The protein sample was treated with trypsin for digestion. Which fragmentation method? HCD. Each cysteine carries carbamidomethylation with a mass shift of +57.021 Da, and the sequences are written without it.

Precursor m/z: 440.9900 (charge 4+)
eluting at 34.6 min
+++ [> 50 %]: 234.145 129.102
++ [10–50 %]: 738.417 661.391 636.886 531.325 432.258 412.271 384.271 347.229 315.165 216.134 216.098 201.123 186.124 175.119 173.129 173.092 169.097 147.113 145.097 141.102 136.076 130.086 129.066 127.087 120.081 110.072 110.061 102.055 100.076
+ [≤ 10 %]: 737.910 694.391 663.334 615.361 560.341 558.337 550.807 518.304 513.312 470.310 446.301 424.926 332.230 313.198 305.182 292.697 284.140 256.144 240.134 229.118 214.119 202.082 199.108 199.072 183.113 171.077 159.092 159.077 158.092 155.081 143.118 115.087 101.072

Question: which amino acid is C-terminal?
That is lysine (K).

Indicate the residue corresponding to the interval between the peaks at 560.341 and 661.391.
The distance between the peaks is 101.050, which fits the residue mass of threonine (T), 101.048.

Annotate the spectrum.
102.055 is Imm-E | 129.102 is y(1)-H2O | 130.086 is y(1)-NH3 | 145.097 is a(2) | 147.113 is y(1) | 155.081 is b(2)-H2O | 173.092 is b(2) | 216.134 is y(2)-H2O | 234.145 is y(2) | 315.165 is int(VTN) | 347.229 is y(3) | 384.271 is int(VRK) | 424.926 is y(11)+++ | 446.301 is y(4) | 513.312 is int(VRKE) | 560.341 is y(5) | 636.886 is y(11)++ | 661.391 is y(6) | 737.910 is y(13)++ | 738.417 is y(13)++ iso1

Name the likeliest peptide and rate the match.
ATNSDVRKEVTNVISK
P(correct): 0.90

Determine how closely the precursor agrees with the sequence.
Referenced to the computed m/z of 440.9930, the error is -6.8 ppm.

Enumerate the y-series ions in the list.
y1, y2, y3, y4, y5, y6, y11 and y13.

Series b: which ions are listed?
b2.